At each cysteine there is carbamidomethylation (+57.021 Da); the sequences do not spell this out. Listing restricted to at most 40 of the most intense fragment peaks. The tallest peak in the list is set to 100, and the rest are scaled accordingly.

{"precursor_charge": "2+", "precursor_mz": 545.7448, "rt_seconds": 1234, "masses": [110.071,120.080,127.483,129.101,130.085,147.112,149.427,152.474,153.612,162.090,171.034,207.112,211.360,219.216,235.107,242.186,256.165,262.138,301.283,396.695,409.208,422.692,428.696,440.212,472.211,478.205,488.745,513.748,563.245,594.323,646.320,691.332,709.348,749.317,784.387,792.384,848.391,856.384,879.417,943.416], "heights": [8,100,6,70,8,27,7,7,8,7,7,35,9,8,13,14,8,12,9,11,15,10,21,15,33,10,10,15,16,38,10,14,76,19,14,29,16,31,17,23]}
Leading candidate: FSM[Oxidation]DGKFDK [99%]
Calculated mass: 1089.4801 Da; Precursor error: -4.6 ppm; Intensity explained: 75%; Backbone bonds with an ion: 7 of 8; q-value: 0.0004; Residues whose order the peaks leave open: G5-K6
Labelled peaks: y1 +K at 147.112, y2 +D at 262.138, y3 +F at 409.208, y5 +GK at 594.323, y6 +D at 709.348, y7 +M[Oxidation] at 856.384, y7(2+) at 428.696, y8 +S at 943.416, y8(2+) at 472.211, b2 +FS at 235.107, y1-18 at 129.101, y1-17 at 130.085, y6-18 at 691.332, y7-64 at 792.384, y7-64(2+) at 396.695, y8-64 at 879.417, y8-64(2+) at 440.212, a2 at 207.112, prec-64(2+) at 513.748, immonium F at 120.080

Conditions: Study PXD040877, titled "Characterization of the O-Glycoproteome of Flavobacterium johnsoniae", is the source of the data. The sample derives from Flavobacterium johnsoniae UW101. Sample details: strain: UW101; material: soluble fraction; extract: SDS-PAGE gel bands, trypsin digest. Proteins were digested with trypsin. Instrument: Orbitrap Fusion Lumos.